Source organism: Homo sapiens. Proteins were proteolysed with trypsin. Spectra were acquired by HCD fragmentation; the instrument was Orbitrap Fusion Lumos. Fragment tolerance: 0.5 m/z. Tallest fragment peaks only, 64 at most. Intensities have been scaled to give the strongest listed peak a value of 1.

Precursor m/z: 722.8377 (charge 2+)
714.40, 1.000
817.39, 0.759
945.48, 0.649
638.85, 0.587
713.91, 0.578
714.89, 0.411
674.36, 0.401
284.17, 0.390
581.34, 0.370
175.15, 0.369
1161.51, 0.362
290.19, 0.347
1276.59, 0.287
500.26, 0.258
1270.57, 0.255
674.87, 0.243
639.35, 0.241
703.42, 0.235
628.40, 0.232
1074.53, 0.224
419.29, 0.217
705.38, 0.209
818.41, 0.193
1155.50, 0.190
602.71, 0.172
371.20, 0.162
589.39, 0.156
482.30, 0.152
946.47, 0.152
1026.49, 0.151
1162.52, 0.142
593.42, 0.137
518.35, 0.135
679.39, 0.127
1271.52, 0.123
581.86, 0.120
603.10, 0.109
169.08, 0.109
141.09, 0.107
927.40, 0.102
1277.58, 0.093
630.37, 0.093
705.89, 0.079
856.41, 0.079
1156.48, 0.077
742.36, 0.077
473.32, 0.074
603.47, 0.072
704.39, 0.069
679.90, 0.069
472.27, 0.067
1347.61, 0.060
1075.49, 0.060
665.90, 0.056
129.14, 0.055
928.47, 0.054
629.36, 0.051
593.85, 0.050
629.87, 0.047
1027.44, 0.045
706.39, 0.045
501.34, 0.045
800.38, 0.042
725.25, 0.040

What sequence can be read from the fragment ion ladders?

Charge 2+ and m/z 722.8377 put the neutral mass of the precursor at 1443.661 Da.

y series, C-terminal residue first, counted from water plus a proton (19.018):
y1 175.15: +156.13 = R
y2 290.19: +115.04 = D
y3 419.29: +129.10 = E
y4 518.35: +99.06 = V
y5 589.39: +71.04 = A
y6 703.42: +114.03 = N
y7 817.39: +113.97 = N
y8 945.48: +128.09 = K/Q
y9 1074.53: +129.05 = E
y10 1161.51: +86.98 = S
y11 1276.59: +115.08 = D
y12 1347.61: +71.02 = A
What is left from the last y ion to MH+: 97.06 = P

b ladder, read from the N-terminal end, beginning with a proton (1.007):
b2 169.08: +168.07 = a gap that could be A + P
b3 284.17: +115.09 = D
b4 371.20: +87.03 = S
b5 500.26: +129.06 = E
b6 628.40: +128.14 = K/Q
b7 742.36: +113.96 = N
b8 856.41: +114.05 = N
b9 927.40: +70.99 = A
b10 1026.49: +99.09 = V
b11 1155.50: +129.01 = E
b12 1270.57: +115.07 = D
From the final b ion to the full peptide (MH+, water subtracted): 156.09 = R

The matched sequence, PADSEKNNAVEDR, has a theoretical mass of 1443.659 Da. The masses do not tell K from Q, so that choice is not read from the ladders.

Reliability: 99%
Fragment matches:
- 175.15: y1
- 290.19: y2
- 419.29: y3
- 518.35: y4
- 589.39: y5
- 703.42: y6
- 817.39: y7
- 945.48: y8
- 473.32: y8^2
- 1074.53: y9
- 1161.51: y10
- 581.34: y10^2
- 1276.59: y11
- 638.85: y11^2
- 1347.61: y12
- 674.36: y12^2
- 169.08: b2
- 284.17: b3
- 371.20: b4
- 500.26: b5
- 628.40: b6
- 742.36: b7
- 856.41: b8
- 927.40: b9
- 1026.49: b10
- 1155.50: b11
- 1270.57: b12
- 800.38: y7-NH3
- 629.87: y11-H2O^2
- 482.30: b5-H2O
- 725.25: b7-NH3
- 141.09: a2
- 472.27: a5
- 713.91: prec-H2O^2
- 629.36: b6+i
- 704.39: y6+i
- 818.41: y7+i
- 946.47: y8+i
- 1027.44: b10+i
- 1075.49: y9+i
- 1156.48: b11+i
- 1162.52: y10+i
- 1271.52: b12+i
- 1277.58: y11+i